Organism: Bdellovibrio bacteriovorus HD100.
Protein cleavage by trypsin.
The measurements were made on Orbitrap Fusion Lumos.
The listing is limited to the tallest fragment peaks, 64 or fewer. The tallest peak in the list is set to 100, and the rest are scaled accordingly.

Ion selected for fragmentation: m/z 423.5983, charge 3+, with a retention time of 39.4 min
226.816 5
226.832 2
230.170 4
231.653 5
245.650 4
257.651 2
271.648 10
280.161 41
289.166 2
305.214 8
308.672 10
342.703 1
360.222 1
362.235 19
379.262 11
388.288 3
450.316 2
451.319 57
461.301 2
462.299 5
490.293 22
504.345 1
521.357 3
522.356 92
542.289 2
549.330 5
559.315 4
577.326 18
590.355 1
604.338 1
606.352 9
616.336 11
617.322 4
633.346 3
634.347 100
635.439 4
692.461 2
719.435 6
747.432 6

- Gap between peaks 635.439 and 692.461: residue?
  A difference of 57.022 is observed; it matches glycine (G), residue mass 57.021.

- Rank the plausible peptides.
  1) [TMTpro]-GQSGIAK[TMTpro] (99%)

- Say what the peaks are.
  m/z 634.347: b4
m/z 522.356: y2
m/z 451.319: y1
m/z 490.293: b2
m/z 362.235: b1
m/z 577.326: b3
m/z 616.336: b4-H2O
m/z 606.352: a4
m/z 305.214: cleaved tag
m/z 747.432: b5
m/z 719.435: a5
m/z 462.299: a2
m/z 549.330: a3
m/z 617.322: b4-NH3
m/z 559.315: b3-H2O
m/z 635.439: y3
m/z 692.461: y4
m/z 504.345: y2-H2O

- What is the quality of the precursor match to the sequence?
  Taking 423.5988 as the calculated m/z, the error equals -1.1 ppm.